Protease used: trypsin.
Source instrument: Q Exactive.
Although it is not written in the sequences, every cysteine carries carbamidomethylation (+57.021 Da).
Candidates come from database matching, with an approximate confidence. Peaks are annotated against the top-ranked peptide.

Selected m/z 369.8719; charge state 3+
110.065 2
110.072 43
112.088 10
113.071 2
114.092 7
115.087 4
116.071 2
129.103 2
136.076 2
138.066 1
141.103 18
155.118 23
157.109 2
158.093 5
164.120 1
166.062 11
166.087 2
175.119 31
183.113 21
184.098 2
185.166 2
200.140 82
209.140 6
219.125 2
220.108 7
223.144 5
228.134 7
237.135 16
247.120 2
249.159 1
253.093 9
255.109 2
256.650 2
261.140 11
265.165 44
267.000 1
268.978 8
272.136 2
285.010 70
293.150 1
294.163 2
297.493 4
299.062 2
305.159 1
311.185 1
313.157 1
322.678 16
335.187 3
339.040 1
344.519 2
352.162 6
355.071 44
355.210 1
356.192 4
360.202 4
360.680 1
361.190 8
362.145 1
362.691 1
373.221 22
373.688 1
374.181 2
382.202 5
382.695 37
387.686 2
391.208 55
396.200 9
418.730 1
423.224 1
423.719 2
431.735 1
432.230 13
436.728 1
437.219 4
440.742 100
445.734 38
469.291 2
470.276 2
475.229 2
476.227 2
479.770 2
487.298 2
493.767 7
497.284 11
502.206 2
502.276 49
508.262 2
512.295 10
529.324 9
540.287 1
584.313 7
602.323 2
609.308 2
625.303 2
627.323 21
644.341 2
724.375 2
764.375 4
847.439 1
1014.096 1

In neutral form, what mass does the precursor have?
The expression (m/z − 1.00728) × 3 evaluates to 1106.594 Da.

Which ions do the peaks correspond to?
175.12: y1, 373.22: y3, 529.32: y4, 265.17: y4(2+), 644.34: y5, 322.68: y5(2+), 391.21: y6(2+), 261.14: y6(3+), 440.74: y7(2+), 294.16: y7(3+), 497.28: y8(2+), 228.13: b2, 157.11: y1-H2O, 158.09: y1-NH3, 355.21: y3-H2O, 356.19: y3-NH3, 512.30: y4-NH3, 256.65: y4-NH3(2+), 627.32: y5-NH3, 764.38: y6-NH3, 382.20: y6-H2O(2+), 382.70: y6-NH3(2+), 431.74: y7-H2O(2+), 432.23: y7-NH3(2+), 200.14: a2, 209.14: internal-VH-CO, 237.14: internal-VH, 253.09: internal-HD, 272.14: internal-DR, 352.16: internal-VHD, 508.26: internal-VHDR, 110.07: immonium H, 112.09: immonium R-NH3

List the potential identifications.
NIVHDRPTR
Certainty: 0.99
Not ruled out: none in contention